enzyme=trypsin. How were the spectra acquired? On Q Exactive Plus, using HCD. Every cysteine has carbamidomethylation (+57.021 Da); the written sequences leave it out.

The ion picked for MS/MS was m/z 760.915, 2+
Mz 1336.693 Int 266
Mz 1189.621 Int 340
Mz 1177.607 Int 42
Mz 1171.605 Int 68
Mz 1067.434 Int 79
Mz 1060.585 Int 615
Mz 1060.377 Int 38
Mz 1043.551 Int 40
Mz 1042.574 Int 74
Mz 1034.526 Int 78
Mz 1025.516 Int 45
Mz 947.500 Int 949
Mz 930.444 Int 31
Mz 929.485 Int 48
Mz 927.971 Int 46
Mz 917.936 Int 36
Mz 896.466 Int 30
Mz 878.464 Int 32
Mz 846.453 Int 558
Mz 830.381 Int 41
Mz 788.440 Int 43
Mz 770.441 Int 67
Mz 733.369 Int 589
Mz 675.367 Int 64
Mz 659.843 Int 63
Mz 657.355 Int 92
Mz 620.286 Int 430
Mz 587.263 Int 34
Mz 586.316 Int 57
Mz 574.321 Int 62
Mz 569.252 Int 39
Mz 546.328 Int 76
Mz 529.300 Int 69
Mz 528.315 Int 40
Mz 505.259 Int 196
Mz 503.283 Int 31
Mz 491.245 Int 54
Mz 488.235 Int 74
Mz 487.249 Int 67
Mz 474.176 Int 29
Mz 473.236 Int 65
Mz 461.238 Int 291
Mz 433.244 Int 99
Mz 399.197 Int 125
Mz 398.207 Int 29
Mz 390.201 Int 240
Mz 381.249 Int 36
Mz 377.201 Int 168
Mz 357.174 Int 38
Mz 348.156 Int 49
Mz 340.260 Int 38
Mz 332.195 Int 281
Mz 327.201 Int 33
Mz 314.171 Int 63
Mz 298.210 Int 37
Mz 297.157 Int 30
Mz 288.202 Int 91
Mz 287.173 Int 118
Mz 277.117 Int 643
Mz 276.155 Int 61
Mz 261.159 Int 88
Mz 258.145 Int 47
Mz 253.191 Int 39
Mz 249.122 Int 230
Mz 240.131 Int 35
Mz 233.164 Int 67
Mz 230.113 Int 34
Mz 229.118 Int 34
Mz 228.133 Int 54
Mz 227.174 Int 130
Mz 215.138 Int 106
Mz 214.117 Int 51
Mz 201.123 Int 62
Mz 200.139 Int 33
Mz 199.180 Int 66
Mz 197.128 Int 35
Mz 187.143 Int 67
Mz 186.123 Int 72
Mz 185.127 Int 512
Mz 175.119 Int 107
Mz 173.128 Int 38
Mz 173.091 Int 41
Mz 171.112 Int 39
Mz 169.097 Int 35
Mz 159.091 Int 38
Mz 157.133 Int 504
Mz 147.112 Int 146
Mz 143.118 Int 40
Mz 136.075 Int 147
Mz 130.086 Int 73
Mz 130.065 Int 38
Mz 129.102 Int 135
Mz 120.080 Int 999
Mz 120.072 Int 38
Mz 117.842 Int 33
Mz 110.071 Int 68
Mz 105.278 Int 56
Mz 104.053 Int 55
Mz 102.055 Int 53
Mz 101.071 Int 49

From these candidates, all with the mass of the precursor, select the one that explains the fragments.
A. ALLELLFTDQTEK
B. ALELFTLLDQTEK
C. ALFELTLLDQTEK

It's C: ALFELTLLDQTEK. Matched b and y fragment ions: 9 for A, 14 for B and 16 for C.

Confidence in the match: high
Annotation:
- Imm-Q, 101.07
- Imm-E, 102.06
- Imm-F, 120.08
- y1-H2O, 129.10
- y1-NH3, 130.09
- y1, 147.11
- a2, 157.13
- b2, 185.13
- int(LT-CO), 187.14
- int(LT-H2O), 197.13
- int(LL-CO), 199.18
- int(LD-CO), 201.12
- int(LT), 215.14
- int(LL), 227.17
- int(LD), 229.12
- int(QT), 230.11
- int(LF-CO), 233.16
- int(FE-CO), 249.12
- y2-H2O, 258.15
- int(LF), 261.16
- y2, 276.16
- int(FE), 277.12
- b3, 332.20
- int(LDQ), 357.17
- y3, 377.20
- int(LFE), 390.20
- a4, 433.24
- b4, 461.24
- y4-H2O, 487.25
- y4-NH3, 488.24
- int(FELT), 491.25
- int(LFEL), 503.28
- y4, 505.26
- a5, 546.33
- b5, 574.32
- y10-H2O++, 586.32
- y5, 620.29
- b6-H2O, 657.36
- y11-H2O++, 659.84
- b6, 675.37
- y6, 733.37
- b7-H2O, 770.44
- y7, 846.45
- y8-H2O, 929.49
- y8, 947.50
- y9-H2O, 1042.57
- y9-NH3, 1043.55
- y9, 1060.59
- y10-H2O, 1171.61
- y10, 1189.62
- y11, 1336.69